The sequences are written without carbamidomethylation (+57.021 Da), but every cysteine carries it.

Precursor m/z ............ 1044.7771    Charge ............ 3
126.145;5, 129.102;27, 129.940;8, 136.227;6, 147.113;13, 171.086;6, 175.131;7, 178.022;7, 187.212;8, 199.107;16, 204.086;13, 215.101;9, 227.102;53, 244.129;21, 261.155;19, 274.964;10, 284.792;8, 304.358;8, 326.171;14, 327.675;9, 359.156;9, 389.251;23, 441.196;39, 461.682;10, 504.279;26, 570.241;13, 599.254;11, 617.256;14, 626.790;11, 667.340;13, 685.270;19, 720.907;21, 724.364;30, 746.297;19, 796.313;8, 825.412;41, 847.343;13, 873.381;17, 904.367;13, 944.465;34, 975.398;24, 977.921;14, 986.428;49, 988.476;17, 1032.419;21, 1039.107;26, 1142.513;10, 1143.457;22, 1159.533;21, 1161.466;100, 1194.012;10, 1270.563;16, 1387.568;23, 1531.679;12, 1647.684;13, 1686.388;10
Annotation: y1 +K = 147.113, y2 +N = 261.155, y3 +K = 389.251, y4 +D = 504.279, y5 +Y = 667.340, y6 +G = 724.364, y7 +T = 825.412, y8 +Y = 988.476, y10 +NG = 1159.533, y13 +EDQ = 1531.679, y15 2+ +VD = 873.381, y17 2+ +PE = 986.428, y22 2+ = 1194.012, b2 +KD = 244.129, b3 +D = 359.156, b6 +SGN = 617.256, b7 +E = 746.297, b8 +T = 847.343, b9 +G = 904.367, b10 +A = 975.398, b11 +G = 1032.419, b12 +E = 1161.466, b14 +PE = 1387.568, y1-H2O = 129.102, y10-NH3 = 1142.513, y11-NH3 = 1270.563, y17-NH3 2+ = 977.921, b2-NH3 = 227.102, b12-H2O = 1143.457, b14-H2O 2+ = 685.270, precursor-NH3 3+ = 1039.107, int VD = 215.101, int PEV = 326.171, int PEVD = 441.196, int PEVDE = 570.241
Interpretation: KDDSGNETGAGEPEVDEDQNGYTGYDKNK (prob. 0.99)
Modified residues: none; Bond coverage: 20 of 28; Neutral mass: 3131.309 Da; Order not fixed by the main ion series: K1-D2, S4-N6, P13-E14, V15-D16, E17-Q19, N20-G21

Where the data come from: Peptides were produced with trypsin as the protease. Measured on Orbitrap Fusion.